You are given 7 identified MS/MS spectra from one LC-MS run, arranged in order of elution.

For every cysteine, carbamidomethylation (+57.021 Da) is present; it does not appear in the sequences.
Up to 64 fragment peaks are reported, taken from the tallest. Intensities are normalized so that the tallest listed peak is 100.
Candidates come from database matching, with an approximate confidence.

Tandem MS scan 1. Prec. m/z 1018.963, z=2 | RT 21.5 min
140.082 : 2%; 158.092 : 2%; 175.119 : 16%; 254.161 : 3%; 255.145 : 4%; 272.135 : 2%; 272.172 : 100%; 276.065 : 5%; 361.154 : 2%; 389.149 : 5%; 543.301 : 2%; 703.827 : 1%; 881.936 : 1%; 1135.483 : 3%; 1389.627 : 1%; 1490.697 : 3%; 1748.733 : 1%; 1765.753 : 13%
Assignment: CDILEPATMQGYDRDPR
Estimated probability: 90%
Alternatives: none
Assignments:
140.082 : 2% n/a; 158.092 : 2% y1-NH3; 175.119 : 16% y1; 254.161 : 3% y2-H2O; 255.145 : 4% y2-NH3; 272.135 : 2% int DR; 272.172 : 100% y2; 276.065 : 5% b2; 361.154 : 2% a3; 389.149 : 5% b3; 543.301 : 2% y4; 703.827 : 1% y12^2+; 881.936 : 1% n/a; 1135.483 : 3% n/a; 1389.627 : 1% y12-NH3; 1490.697 : 3% n/a; 1748.733 : 1% b15-NH3; 1765.753 : 13% b15

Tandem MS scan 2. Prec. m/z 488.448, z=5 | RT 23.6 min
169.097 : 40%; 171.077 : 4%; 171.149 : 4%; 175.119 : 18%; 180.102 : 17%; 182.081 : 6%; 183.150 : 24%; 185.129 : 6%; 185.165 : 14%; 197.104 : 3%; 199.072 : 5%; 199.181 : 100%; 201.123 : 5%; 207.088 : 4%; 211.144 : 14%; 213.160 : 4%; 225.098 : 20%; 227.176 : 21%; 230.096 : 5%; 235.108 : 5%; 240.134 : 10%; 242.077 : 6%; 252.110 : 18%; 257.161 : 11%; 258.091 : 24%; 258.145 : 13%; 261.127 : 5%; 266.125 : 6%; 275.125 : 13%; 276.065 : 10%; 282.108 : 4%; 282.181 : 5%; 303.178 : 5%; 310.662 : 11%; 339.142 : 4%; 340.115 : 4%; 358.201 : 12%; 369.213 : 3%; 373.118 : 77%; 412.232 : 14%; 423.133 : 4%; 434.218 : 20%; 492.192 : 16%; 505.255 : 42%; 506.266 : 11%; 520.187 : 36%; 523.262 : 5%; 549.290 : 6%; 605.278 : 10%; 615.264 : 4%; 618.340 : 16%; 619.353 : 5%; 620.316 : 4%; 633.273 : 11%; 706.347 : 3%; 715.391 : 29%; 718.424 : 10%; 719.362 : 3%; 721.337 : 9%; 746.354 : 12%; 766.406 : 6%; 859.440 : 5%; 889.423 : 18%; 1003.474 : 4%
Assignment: LIPCDFIAPALSHNPAGDHHQK
Estimated probability: 90%
Alternatives: none
Assignments:
169.097 : 40% n/a; 171.077 : 4% n/a; 171.149 : 4% n/a; 175.119 : 18% n/a; 180.102 : 17% n/a; 182.081 : 6% n/a; 183.150 : 24% n/a; 185.129 : 6% n/a; 185.165 : 14% n/a; 197.104 : 3% n/a; 199.072 : 5% n/a; 199.181 : 100% a2; 201.123 : 5% n/a; 207.088 : 4% n/a; 211.144 : 14% n/a; 213.160 : 4% n/a; 225.098 : 20% n/a; 227.176 : 21% b2; 230.096 : 5% n/a; 235.108 : 5% n/a; 240.134 : 10% int APA; 242.077 : 6% n/a; 252.110 : 18% n/a; 257.161 : 11% y2-H2O; 258.091 : 24% n/a; 258.145 : 13% y2-NH3; 261.127 : 5% n/a; 266.125 : 6% n/a; 275.125 : 13% n/a; 276.065 : 10% n/a; 282.108 : 4% n/a; 282.181 : 5% int IAP; 303.178 : 5% n/a; 310.662 : 11% n/a; 339.142 : 4% int SHN; 340.115 : 4% n/a; 358.201 : 12% n/a; 369.213 : 3% int PALS; 373.118 : 77% int PCD; 412.232 : 14% y3; 423.133 : 4% int CDF; 434.218 : 20% n/a; 492.192 : 16% n/a; 505.255 : 42% n/a; 506.266 : 11% n/a; 520.187 : 36% int PCDF; 523.262 : 5% n/a; 549.290 : 6% y4; 605.278 : 10% y11-H2O^2+; 615.264 : 4% int PAGDHH; 618.340 : 16% n/a; 619.353 : 5% n/a; 620.316 : 4% int PALSHN; 633.273 : 11% int PCDFI; 706.347 : 3% y13^2+; 715.391 : 29% n/a; 718.424 : 10% n/a; 719.362 : 3% n/a; 721.337 : 9% y6; 746.354 : 12% b6; 766.406 : 6% n/a; 859.440 : 5% b7; 889.423 : 18% y8; 1003.474 : 4% y9

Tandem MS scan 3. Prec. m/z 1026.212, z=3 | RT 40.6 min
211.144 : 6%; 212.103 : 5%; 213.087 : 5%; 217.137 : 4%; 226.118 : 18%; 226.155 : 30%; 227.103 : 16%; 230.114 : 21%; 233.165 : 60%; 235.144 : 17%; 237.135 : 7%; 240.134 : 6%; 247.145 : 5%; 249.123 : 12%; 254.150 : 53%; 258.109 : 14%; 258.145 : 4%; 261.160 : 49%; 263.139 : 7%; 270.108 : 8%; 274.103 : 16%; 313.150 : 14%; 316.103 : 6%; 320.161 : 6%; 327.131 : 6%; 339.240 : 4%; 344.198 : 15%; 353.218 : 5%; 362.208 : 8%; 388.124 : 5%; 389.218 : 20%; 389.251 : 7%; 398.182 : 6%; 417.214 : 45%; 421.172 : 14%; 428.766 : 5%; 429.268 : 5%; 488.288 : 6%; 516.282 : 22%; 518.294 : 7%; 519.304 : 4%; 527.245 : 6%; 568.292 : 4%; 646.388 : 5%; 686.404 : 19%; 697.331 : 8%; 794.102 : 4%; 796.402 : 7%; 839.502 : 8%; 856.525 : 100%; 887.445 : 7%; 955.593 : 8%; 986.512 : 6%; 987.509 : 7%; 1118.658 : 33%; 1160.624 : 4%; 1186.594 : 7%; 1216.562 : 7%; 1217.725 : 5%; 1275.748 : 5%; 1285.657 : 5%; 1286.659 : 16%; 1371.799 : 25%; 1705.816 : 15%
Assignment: FLTQPYHVAEVFTGDPGVYVPLKETLR
Estimated probability: 99%
Alternatives: none
Assignments:
211.144 : 6% int PL; 212.103 : 5% int TQ-H2O; 213.087 : 5% int DP; 217.137 : 4% n/a; 226.118 : 18% int QP; 226.155 : 30% n/a; 227.103 : 16% n/a; 230.114 : 21% int TQ; 233.165 : 60% a2; 235.144 : 17% int VY-CO; 237.135 : 7% int HV; 240.134 : 6% int KE-H2O; 247.145 : 5% int VF; 249.123 : 12% int FT; 254.150 : 53% int PGV; 258.109 : 14% n/a; 258.145 : 4% int KE; 261.160 : 49% b2; 263.139 : 7% int VY; 270.108 : 8% int GDP; 274.103 : 16% int TGD; 313.150 : 14% n/a; 316.103 : 6% n/a; 320.161 : 6% int GVY; 327.131 : 6% int GDPG; 339.240 : 4% int PLK; 344.198 : 15% b3-H2O; 353.218 : 5% n/a; 362.208 : 8% b3; 388.124 : 5% n/a; 389.218 : 20% n/a; 389.251 : 7% y3; 398.182 : 6% int PYH; 417.214 : 45% int PGVY; 421.172 : 14% int FTGD; 428.766 : 5% y7^2+; 429.268 : 5% y7^2+ isotope; 488.288 : 6% n/a; 516.282 : 22% int PGVYV; 518.294 : 7% y4; 519.304 : 4% n/a; 527.245 : 6% n/a; 568.292 : 4% int PYHVA; 646.388 : 5% y5; 686.404 : 19% y12^2+; 697.331 : 8% int PYHVAE; 794.102 : 4% n/a; 796.402 : 7% n/a; 839.502 : 8% y7-NH3; 856.525 : 100% y7; 887.445 : 7% b7; 955.593 : 8% y8; 986.512 : 6% b8; 987.509 : 7% n/a; 1118.658 : 33% y9; 1160.624 : 4% n/a; 1186.594 : 7% b10; 1216.562 : 7% n/a; 1217.725 : 5% y10; 1275.748 : 5% n/a; 1285.657 : 5% b11; 1286.659 : 16% n/a; 1371.799 : 25% y12; 1705.816 : 15% b15

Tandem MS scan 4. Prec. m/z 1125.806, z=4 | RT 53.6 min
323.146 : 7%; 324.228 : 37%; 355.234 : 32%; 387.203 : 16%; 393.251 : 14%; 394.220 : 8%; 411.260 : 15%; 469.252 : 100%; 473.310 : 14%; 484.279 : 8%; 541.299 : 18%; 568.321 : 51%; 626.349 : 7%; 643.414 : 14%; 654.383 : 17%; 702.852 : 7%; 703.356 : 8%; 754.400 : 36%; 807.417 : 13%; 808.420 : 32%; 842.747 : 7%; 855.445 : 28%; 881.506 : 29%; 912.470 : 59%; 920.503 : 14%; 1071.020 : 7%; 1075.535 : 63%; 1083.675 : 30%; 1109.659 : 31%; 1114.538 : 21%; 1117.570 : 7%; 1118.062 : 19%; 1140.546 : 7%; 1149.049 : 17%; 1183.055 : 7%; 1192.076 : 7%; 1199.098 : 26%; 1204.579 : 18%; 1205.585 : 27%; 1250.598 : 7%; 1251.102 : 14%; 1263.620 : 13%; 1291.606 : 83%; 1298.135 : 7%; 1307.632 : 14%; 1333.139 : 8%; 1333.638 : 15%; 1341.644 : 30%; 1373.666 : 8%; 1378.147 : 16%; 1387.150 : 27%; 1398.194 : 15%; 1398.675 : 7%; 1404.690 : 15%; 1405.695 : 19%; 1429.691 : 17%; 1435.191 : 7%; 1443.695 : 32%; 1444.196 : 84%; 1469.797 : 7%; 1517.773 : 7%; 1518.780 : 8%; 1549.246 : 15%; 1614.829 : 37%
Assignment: IWSPVSHLNSVLNSDELRDAYESCLPLLSEYGTWVGQHK
Estimated probability: 90%
Alternatives: none
Assignments:
323.146 : 7% int GQH; 324.228 : 37% int LPL; 355.234 : 32% n/a; 387.203 : 16% b3; 393.251 : 14% n/a; 394.220 : 8% y3-H2O; 411.260 : 15% int PLLS; 469.252 : 100% y4; 473.310 : 14% n/a; 484.279 : 8% n/a; 541.299 : 18% n/a; 568.321 : 51% y5; 626.349 : 7% n/a; 643.414 : 14% n/a; 654.383 : 17% n/a; 702.852 : 7% y12^2+; 703.356 : 8% y12^2+ isotope; 754.400 : 36% y6; 807.417 : 13% b7; 808.420 : 32% n/a; 842.747 : 7% b22^3+; 855.445 : 28% y7; 881.506 : 29% n/a; 912.470 : 59% y8; 920.503 : 14% b8; 1071.020 : 7% n/a; 1075.535 : 63% y9; 1083.675 : 30% n/a; 1109.659 : 31% n/a; 1114.538 : 21% n/a; 1117.570 : 7% b20^2+; 1118.062 : 19% n/a; 1140.546 : 7% n/a; 1149.049 : 17% n/a; 1183.055 : 7% n/a; 1192.076 : 7% n/a; 1199.098 : 26% b21^2+; 1204.579 : 18% y10; 1205.585 : 27% y10 isotope; 1250.598 : 7% n/a; 1251.102 : 14% n/a; 1263.620 : 13% b22^2+; 1291.606 : 83% y11; 1298.135 : 7% b23-H2O^2+; 1307.632 : 14% n/a; 1333.139 : 8% n/a; 1333.638 : 15% n/a; 1341.644 : 30% n/a; 1373.666 : 8% n/a; 1378.147 : 16% b24-H2O^2+; 1387.150 : 27% b24^2+; 1398.194 : 15% n/a; 1398.675 : 7% n/a; 1404.690 : 15% y12; 1405.695 : 19% y12 isotope; 1429.691 : 17% n/a; 1435.191 : 7% b25-NH3^2+; 1443.695 : 32% b25^2+; 1444.196 : 84% b25^2+ isotope; 1469.797 : 7% n/a; 1517.773 : 7% y13; 1518.780 : 8% y13 isotope; 1549.246 : 15% n/a; 1614.829 : 37% y14

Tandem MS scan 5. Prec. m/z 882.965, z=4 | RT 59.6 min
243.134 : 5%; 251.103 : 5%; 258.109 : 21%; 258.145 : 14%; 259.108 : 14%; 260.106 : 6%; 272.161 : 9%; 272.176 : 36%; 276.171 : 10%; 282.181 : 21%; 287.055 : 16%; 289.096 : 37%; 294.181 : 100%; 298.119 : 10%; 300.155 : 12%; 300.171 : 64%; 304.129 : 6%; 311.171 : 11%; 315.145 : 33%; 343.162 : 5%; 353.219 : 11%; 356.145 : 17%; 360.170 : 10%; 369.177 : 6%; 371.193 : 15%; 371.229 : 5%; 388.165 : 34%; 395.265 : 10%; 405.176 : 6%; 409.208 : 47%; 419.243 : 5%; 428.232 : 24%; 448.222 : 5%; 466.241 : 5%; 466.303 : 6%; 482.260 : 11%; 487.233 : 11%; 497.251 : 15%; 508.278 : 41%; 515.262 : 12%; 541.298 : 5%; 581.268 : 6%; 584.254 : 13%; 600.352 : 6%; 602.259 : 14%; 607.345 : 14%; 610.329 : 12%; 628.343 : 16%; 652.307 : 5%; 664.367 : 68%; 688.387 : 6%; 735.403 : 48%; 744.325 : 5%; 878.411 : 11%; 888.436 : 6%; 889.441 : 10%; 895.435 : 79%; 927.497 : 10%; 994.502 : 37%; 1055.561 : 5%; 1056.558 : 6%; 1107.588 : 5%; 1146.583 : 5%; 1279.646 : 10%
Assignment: LWQSLGLEQPALLAGHSLGEYSALVCAGVVDFK
Estimated probability: 90%
Alternatives: none
Assignments:
243.134 : 5% int LE; 251.103 : 5% int YS; 258.109 : 21% int EQ; 258.145 : 14% int SLG; 259.108 : 14% n/a; 260.106 : 6% int VC; 272.161 : 9% int SAL; 272.176 : 36% a2; 276.171 : 10% y2-H2O; 282.181 : 21% int PAL; 287.055 : 16% n/a; 289.096 : 37% int CAG; 294.181 : 100% y2; 298.119 : 10% n/a; 300.155 : 12% int GLE; 300.171 : 64% b2; 304.129 : 6% n/a; 311.171 : 11% n/a; 315.145 : 33% int WQ; 343.162 : 5% n/a; 353.219 : 11% n/a; 356.145 : 17% n/a; 360.170 : 10% n/a; 369.177 : 6% n/a; 371.193 : 15% int LEQ; 371.229 : 5% int SLGL; 388.165 : 34% int VCAG; 395.265 : 10% int PALL; 405.176 : 6% n/a; 409.208 : 47% y3; 419.243 : 5% n/a; 428.232 : 24% b3; 448.222 : 5% y8^2+; 466.241 : 5% n/a; 466.303 : 6% int PALLA; 482.260 : 11% n/a; 487.233 : 11% n/a; 497.251 : 15% b4-H2O; 508.278 : 41% y4; 515.262 : 12% b4; 541.298 : 5% n/a; 581.268 : 6% n/a; 584.254 : 13% n/a; 600.352 : 6% a5; 602.259 : 14% n/a; 607.345 : 14% y5; 610.329 : 12% n/a; 628.343 : 16% b5; 652.307 : 5% n/a; 664.367 : 68% y6; 688.387 : 6% n/a; 735.403 : 48% y7; 744.325 : 5% n/a; 878.411 : 11% y8-NH3; 888.436 : 6% n/a; 889.441 : 10% n/a; 895.435 : 79% y8; 927.497 : 10% b8; 994.502 : 37% y9; 1055.561 : 5% b9; 1056.558 : 6% b9 isotope; 1107.588 : 5% y10; 1146.583 : 5% n/a; 1279.646 : 10% n/a

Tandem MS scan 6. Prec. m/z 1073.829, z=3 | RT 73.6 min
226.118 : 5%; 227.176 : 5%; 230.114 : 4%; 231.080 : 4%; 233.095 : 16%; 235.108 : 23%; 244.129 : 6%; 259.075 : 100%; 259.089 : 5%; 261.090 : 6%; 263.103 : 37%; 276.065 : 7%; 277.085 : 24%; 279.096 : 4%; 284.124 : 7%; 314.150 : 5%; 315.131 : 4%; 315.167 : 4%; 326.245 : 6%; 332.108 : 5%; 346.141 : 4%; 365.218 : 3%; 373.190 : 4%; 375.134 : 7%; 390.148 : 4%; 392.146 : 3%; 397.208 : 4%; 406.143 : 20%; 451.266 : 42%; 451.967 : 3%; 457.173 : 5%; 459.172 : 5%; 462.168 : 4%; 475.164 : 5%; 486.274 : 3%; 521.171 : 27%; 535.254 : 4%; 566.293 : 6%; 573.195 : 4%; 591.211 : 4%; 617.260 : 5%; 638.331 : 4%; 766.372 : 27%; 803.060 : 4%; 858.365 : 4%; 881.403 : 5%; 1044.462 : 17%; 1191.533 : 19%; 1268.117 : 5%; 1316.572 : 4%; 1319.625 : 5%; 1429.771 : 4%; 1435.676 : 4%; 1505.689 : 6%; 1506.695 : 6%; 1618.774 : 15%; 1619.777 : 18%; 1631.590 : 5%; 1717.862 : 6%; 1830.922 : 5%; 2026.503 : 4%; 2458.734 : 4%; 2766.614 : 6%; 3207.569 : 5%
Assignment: EM[Oxidation]FDFSEDCVLLVLADKFYDEADYIR
Estimated probability: 90%
Alternatives: none
Assignments:
226.118 : 5% n/a; 227.176 : 5% int LL; 230.114 : 4% n/a; 231.080 : 4% n/a; 233.095 : 16% n/a; 235.108 : 23% int FS; 244.129 : 6% int DK; 259.075 : 100% b2-H2O; 259.089 : 5% n/a; 261.090 : 6% n/a; 263.103 : 37% int FD; 276.065 : 7% int DC; 277.085 : 24% b2; 279.096 : 4% int YD; 284.124 : 7% n/a; 314.150 : 5% n/a; 315.131 : 4% n/a; 315.167 : 4% int ADK; 326.245 : 6% int VLL; 332.108 : 5% int SED; 346.141 : 4% n/a; 365.218 : 3% n/a; 373.190 : 4% int CVL; 375.134 : 7% int DCV; 390.148 : 4% n/a; 392.146 : 3% n/a; 397.208 : 4% n/a; 406.143 : 20% b3-H2O; 451.266 : 42% y3; 451.967 : 3% n/a; 457.173 : 5% n/a; 459.172 : 5% n/a; 462.168 : 4% n/a; 475.164 : 5% n/a; 486.274 : 3% int CVLL; 521.171 : 27% b4-H2O; 535.254 : 4% n/a; 566.293 : 6% y4; 573.195 : 4% n/a; 591.211 : 4% n/a; 617.260 : 5% n/a; 638.331 : 4% n/a; 766.372 : 27% y6; 803.060 : 4% n/a; 858.365 : 4% n/a; 881.403 : 5% y7; 1044.462 : 17% y8; 1191.533 : 19% y9; 1268.117 : 5% n/a; 1316.572 : 4% n/a; 1319.625 : 5% y10; 1429.771 : 4% n/a; 1435.676 : 4% n/a; 1505.689 : 6% y12; 1506.695 : 6% y12 isotope; 1618.774 : 15% y13; 1619.777 : 18% y13 isotope; 1631.590 : 5% n/a; 1717.862 : 6% n/a; 1830.922 : 5% y15; 2026.503 : 4% n/a; 2458.734 : 4% n/a; 2766.614 : 6% n/a; 3207.569 : 5% n/a

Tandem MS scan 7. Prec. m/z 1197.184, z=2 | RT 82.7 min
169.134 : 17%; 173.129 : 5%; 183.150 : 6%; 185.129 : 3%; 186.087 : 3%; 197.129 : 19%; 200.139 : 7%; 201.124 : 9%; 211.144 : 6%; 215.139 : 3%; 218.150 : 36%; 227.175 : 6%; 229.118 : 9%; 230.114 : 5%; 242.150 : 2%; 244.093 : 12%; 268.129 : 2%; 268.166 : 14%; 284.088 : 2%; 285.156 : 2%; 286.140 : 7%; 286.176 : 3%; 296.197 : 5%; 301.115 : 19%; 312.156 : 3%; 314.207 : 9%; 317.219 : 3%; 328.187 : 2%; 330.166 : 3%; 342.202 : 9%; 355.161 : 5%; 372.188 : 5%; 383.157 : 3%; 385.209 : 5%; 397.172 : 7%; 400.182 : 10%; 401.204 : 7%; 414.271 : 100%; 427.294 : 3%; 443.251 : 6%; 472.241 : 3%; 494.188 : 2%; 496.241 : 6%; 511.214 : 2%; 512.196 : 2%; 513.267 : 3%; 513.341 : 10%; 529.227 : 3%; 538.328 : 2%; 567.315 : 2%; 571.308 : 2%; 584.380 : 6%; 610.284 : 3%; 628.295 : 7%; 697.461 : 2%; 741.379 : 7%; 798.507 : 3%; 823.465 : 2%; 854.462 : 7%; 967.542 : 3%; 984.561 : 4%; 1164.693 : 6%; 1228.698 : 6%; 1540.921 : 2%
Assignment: DQGVEVLLLTDLLADTLAVPVAK
Estimated probability: 99%
Alternatives: none
Assignments:
169.134 : 17% int VP-CO; 173.129 : 5% n/a; 183.150 : 6% n/a; 185.129 : 3% int LA; 186.087 : 3% int QG; 197.129 : 19% int VP; 200.139 : 7% y2-H2O; 201.124 : 9% y2-NH3; 211.144 : 6% n/a; 215.139 : 3% int LT; 218.150 : 36% y2; 227.175 : 6% int LL; 229.118 : 9% int VE; 230.114 : 5% n/a; 242.150 : 2% n/a; 244.093 : 12% b2; 268.129 : 2% int GVE-H2O; 268.166 : 14% int AVP; 284.088 : 2% b3-NH3; 285.156 : 2% int QGV; 286.140 : 7% int GVE; 286.176 : 3% int TLA; 296.197 : 5% int VPV; 301.115 : 19% b3; 312.156 : 3% int LTD-H2O; 314.207 : 9% n/a; 317.219 : 3% y3; 328.187 : 2% int VEV; 330.166 : 3% int LTD; 342.202 : 9% int EVL; 355.161 : 5% n/a; 372.188 : 5% a4; 383.157 : 3% b4-NH3; 385.209 : 5% int GVEV; 397.172 : 7% n/a; 400.182 : 10% b4; 401.204 : 7% int LADT; 414.271 : 100% y4; 427.294 : 3% n/a; 443.251 : 6% int LLTD; 472.241 : 3% n/a; 494.188 : 2% n/a; 496.241 : 6% n/a; 511.214 : 2% b5-H2O; 512.196 : 2% b5-NH3; 513.267 : 3% n/a; 513.341 : 10% y5; 529.227 : 3% b5; 538.328 : 2% n/a; 567.315 : 2% n/a; 571.308 : 2% n/a; 584.380 : 6% y6; 610.284 : 3% b6-H2O; 628.295 : 7% b6; 697.461 : 2% y7; 741.379 : 7% b7; 798.507 : 3% y8; 823.465 : 2% n/a; 854.462 : 7% b8; 967.542 : 3% b9; 984.561 : 4% n/a; 1164.693 : 6% n/a; 1228.698 : 6% n/a; 1540.921 : 2% n/a

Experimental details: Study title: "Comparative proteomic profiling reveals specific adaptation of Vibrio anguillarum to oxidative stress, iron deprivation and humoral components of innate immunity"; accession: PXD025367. This one is from Vibrio anguillarum. For digestion, trypsin was used. For these measurements the instrument was Q Exactive and fragmentation was done by HCD.